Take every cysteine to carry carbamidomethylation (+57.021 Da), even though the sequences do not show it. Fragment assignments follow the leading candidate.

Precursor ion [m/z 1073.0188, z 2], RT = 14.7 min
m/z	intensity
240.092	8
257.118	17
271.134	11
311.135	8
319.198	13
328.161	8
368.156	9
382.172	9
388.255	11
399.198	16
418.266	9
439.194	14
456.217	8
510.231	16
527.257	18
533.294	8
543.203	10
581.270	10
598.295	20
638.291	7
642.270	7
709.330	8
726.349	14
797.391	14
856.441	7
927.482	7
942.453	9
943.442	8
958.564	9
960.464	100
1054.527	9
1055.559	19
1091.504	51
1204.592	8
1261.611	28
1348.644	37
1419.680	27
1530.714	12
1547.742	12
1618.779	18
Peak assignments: 960.464 [y9] | 1091.504 [y10] | 1348.644 [y13] | 1261.611 [y12] | 1419.680 [y14] | 598.295 [b6] | 1618.779 [y16] | 527.257 [b5] | 399.198 [b4] | 510.231 [b5-NH3] | 797.391 [b8] | 726.349 [b7] | 319.198 [y3] | 1547.742 [y15] | 1530.714 [y15-NH3] | 581.270 [b6-NH3] | 543.203 [int PSNED] | 382.172 [b4-NH3] | 418.266 [y4] | 942.453 [y9-H2O] | 1054.527 [b11] | 533.294 [y5] | 709.330 [b7-NH3] | 943.442 [y9-NH3] | 1204.592 [y11] | 456.217 [int AQQQ] | 328.161 [int AQQ] | 642.270 [int PSNEDV]
Peptide candidates:
1) AAQQQAQASGIMPSNEDVATK: 99%
Mods: none
Molecular formula: C87H145N27O34S
Source protein: Nascent polypeptide-associated complex subunit alpha (EGD2, P38879)
Location: 80-100
Observed mass: 2144.023 Da
Stretches of unproven order: A1-Q4, P13-E16, A19-K21

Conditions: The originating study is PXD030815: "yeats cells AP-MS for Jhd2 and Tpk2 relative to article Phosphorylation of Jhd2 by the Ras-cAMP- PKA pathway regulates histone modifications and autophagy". This one is from Saccharomyces cerevisiae. Conditions of this sample: material: affinity-purified protein complexes from cell lysate; medium: YPD rich medium; time: grown to OD600 1.0; extract: anti-FLAG or IgG bead affinity purification, on-bead trypsin digest. Proteins were subjected to digestion with trypsin. Measured on Q Exactive HF (HCD).